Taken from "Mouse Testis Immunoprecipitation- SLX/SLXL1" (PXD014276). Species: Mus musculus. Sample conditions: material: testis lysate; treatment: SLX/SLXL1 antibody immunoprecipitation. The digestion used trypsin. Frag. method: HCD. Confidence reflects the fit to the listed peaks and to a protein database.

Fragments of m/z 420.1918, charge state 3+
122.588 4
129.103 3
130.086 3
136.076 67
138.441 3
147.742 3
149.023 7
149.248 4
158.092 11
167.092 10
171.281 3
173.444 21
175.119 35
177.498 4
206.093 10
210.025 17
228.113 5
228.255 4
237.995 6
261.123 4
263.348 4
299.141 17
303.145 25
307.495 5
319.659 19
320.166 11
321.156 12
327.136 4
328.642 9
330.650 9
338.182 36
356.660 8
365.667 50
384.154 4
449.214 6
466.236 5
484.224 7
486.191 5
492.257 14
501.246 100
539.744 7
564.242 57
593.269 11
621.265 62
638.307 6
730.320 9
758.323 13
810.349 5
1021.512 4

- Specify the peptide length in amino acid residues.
  Its length is 9 residues.

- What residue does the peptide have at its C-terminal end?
  Arginine, symbol R.

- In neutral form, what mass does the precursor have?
  Mass (neutral) 1257.554 Da, computed as (m/z − 1.00728) × 3.

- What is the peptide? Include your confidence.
    YREDGHYYR: near certain, 99%

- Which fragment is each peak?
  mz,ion
501.25,y3
136.08,Imm-Y
621.27,b5
564.24,b4
338.18,y2
175.12,y1
303.15,b2-NH3
319.66,y4²⁺
299.14,internal YY-CO
758.32,b6
321.16,y2-NH3
593.27,a5
158.09,y1-NH3
484.22,y3-NH3
539.74,y8-NH3²⁺
449.21,b3
638.31,y4
810.35,y6
327.14,internal YY

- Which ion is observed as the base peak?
  You are looking at y3 at m/z 501.246, which corresponds to the last 3 residues (YYR), charge 1+.

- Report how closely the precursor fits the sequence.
  Calculated m/z 420.1915 implies an error of +0.7 ppm.

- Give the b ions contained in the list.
  b3, b4, b5 and b6.

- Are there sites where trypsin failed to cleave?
  missed=1; after R2.